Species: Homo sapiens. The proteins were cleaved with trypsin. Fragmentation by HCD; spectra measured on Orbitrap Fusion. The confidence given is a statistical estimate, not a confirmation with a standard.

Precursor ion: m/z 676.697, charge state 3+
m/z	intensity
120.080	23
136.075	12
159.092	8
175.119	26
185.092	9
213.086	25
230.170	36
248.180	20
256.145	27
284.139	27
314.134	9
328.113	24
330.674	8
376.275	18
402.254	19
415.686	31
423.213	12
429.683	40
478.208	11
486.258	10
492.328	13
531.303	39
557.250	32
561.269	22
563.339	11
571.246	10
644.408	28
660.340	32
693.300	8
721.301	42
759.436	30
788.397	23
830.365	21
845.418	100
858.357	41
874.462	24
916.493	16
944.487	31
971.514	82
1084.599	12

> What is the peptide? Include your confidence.
(tmt)-TAEEQGVLPDDLSGVIR
Assignment confidence: 99%

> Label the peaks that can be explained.
175.12: y_1; 185.09: internal-PD-CO; 213.09: internal-PD; 230.17: cleaved tag; 328.11: internal-PDD; 402.25: b_2; 486.26: y_9^2; 644.41: y_6; 660.34: b_4; 759.44: y_7; 788.40: b_5; 845.42: b_6; 874.46: y_8; 916.49: a_7; 944.49: b_7; 971.51: y_9; 1084.60: y_10

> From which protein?
Guanine nucleotide-binding protein G(i) subunit alpha-2 (GNAI2, P04899), residues 113 to 129.

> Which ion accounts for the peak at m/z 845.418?
The peak at m/z 845.418 comes from b_6, that is, the first 6 residues (TAEEQG), charge 1+.